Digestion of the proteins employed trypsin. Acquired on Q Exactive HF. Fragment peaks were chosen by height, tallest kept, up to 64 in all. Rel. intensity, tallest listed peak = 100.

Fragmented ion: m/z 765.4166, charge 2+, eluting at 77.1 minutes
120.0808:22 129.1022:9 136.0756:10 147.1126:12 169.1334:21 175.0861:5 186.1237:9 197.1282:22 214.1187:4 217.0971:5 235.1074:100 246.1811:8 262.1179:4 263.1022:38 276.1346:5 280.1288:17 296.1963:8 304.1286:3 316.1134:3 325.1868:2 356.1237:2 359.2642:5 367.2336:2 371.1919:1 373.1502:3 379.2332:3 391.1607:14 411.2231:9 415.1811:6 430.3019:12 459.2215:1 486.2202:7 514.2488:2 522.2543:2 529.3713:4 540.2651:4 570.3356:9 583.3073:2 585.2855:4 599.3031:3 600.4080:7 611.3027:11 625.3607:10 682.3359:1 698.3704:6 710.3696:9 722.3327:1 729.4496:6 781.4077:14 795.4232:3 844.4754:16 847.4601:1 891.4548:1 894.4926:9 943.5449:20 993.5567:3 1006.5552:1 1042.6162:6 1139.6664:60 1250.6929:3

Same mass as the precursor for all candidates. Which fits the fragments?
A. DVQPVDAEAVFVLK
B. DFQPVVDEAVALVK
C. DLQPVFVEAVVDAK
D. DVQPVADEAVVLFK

B, DFQPVVDEAVALVK. Match counts for b and y ions: 2 for A, 14 for B, 1 for C and 1 for D.

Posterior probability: 99%
What each peak is:
  120.08 F immonium
  129.10 y1-H2O
  147.11 y1
  169.13 PV-CO internal
  197.13 PV internal
  235.11 a2
  246.18 y2
  263.10 b2
  276.13 FQ internal
  296.20 PVV internal
  316.11 DEA internal
  325.19 QPV internal
  359.26 y3
  371.19 EAVA internal
  373.15 b3-H2O
  391.16 b3
  411.22 PVVD internal
  415.18 VDEA internal
  430.30 y4
  529.37 y5
  540.27 PVVDE internal
  570.34 y11²⁺
  600.41 y6
  611.30 PVVDEA internal
  625.36 y12-H2O²⁺
  729.45 y7
  844.48 y8
  943.54 y9
  1042.62 y10
  1139.67 y11
  1250.69 y12-NH3